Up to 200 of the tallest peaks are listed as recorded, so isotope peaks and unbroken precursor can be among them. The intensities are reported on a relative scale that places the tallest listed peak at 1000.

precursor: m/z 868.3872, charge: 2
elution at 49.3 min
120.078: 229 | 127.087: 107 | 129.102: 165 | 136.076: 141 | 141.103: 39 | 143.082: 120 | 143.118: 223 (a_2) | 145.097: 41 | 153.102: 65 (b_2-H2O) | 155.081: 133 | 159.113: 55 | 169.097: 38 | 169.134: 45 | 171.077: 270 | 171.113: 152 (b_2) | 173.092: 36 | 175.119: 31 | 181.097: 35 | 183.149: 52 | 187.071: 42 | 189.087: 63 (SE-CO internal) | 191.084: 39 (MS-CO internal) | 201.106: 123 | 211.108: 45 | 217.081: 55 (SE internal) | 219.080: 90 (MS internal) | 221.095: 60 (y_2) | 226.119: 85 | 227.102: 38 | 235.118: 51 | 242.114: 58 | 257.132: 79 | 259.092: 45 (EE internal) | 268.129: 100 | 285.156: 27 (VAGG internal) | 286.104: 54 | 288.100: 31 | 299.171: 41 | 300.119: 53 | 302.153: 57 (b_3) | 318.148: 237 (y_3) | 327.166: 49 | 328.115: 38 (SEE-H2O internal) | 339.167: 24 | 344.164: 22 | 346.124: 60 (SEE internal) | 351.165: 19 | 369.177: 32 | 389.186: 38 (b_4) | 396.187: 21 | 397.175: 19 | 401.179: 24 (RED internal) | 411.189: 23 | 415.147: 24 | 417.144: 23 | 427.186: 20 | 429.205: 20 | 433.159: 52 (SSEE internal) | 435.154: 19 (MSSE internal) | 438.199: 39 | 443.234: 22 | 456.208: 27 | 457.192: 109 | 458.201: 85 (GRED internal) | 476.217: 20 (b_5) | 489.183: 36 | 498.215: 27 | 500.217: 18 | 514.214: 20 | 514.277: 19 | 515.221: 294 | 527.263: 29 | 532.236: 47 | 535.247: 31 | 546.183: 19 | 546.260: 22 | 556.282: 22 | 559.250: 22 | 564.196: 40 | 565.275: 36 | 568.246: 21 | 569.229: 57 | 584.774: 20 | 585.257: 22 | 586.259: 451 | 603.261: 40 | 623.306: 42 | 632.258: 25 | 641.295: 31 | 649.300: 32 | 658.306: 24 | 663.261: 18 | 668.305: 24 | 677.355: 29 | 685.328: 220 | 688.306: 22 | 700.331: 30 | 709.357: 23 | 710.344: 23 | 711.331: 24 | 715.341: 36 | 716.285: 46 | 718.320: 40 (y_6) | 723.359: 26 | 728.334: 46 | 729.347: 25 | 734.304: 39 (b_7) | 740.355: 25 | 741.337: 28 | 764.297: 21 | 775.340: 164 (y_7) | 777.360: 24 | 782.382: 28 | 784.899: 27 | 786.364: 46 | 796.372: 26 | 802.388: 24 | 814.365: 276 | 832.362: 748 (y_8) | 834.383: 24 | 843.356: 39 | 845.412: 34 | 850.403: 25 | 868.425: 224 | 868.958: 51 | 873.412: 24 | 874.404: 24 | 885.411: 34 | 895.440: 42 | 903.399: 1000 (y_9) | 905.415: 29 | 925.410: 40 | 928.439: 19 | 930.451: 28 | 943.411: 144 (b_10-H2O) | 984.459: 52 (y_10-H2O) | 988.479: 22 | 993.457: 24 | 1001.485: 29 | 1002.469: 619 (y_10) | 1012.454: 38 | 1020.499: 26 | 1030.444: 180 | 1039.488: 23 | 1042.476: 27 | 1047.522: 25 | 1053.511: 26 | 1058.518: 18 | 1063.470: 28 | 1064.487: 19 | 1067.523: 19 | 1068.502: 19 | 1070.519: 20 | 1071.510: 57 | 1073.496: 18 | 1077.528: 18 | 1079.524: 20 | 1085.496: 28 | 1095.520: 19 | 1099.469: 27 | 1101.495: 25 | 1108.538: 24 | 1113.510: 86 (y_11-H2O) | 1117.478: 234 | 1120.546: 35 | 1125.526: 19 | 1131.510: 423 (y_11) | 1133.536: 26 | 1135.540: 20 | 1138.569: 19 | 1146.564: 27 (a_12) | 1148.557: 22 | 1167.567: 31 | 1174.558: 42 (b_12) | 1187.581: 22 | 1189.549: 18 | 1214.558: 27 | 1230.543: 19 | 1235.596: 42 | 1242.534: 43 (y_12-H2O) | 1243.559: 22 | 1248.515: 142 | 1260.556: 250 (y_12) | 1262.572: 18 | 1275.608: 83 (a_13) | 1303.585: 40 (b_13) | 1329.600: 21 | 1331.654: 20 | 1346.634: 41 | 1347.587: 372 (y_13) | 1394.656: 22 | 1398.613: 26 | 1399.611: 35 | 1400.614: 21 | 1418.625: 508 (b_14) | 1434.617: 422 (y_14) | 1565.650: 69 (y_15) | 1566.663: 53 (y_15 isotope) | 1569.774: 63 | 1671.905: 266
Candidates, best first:
1. GIMSSEEVAGGREDPMA (almost certain, 99%)
Molecular formula: C69H114N20O28S2 | Mass error: +2.6 ppm | Intensity explained: 45% | Cleavages seen: 14 of 16 | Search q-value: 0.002 | Species: Homo sapiens | Neutral mass: 1734.760 Da

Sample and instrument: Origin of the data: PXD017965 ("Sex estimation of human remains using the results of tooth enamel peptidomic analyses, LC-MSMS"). organism=Homo sapiens. The study tests whether LC-MS/MS peptidomics of tooth enamel can estimate the sex of human remains by detecting X- and Y-chromosome amelogenin peptides. Teeth from 23 individuals of different archaeological age, preservation state and tooth generation (deciduous and permanent) were acid-etched and analysed. Two teeth were etched three times in succession; the others were etched once. Enamel etched with 1.5 M HCl (three 4-min or one 10-min incubation), dried, desalted on SDB-XC StageTips; nanoLC on 50 cm C18 column, Q Exactive Plus, data-dependent HCD MS/MS. Recorded for this sample: material: tooth enamel (archaeological remains). Undigested sample; no protease applied.